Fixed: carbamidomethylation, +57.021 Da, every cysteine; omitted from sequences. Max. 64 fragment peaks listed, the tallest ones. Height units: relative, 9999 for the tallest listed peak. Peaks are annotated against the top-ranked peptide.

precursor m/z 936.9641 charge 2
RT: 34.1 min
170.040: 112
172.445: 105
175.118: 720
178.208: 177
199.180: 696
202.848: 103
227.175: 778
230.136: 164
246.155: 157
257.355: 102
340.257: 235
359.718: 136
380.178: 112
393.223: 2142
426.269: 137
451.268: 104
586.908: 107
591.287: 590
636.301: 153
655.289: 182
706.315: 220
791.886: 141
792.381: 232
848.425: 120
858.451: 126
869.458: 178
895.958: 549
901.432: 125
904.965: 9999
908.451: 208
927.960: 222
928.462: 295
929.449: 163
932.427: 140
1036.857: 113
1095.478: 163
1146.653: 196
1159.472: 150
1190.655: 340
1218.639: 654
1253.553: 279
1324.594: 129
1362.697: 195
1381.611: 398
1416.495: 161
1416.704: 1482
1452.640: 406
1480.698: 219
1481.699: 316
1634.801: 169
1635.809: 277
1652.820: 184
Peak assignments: y1 = 175.118; y2 = 246.155; y3 = 393.223; y5 = 655.289; b2 = 227.175; b3 = 340.257; b12 = 1218.639; b14 = 1480.698; y5-CH4SO = 591.287; y6-CH4SO = 706.315; y9-NH3 = 1159.472; b14-CH4SO = 1416.704; b16-CH4SO = 1634.801; a2 = 199.180; a12 = 1190.655; parent-CH4SO^2 = 904.965; parent-H2O^2 = 927.960; parent-H2O^2 13C = 928.462; b14 13C = 1481.699; b16-CH4SO 13C = 1635.809
Putative IDs: {"LIIAGASAYSRDM(ox)DFAR": "90%"}
Elemental formula: C81H129N23O26S
Calculated mass: 1871.9200 Da
Mass error: -3.4 ppm
Share of listed intensity explained: 78%
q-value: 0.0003
Species: Flavobacterium johnsoniae
Observed mass: 1871.914 Da

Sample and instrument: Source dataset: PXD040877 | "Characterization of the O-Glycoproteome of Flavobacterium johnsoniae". The sample was prepared from Flavobacterium johnsoniae UW101. The peptides result from digestion with trypsin. Instrument for these spectra: Orbitrap Fusion Lumos.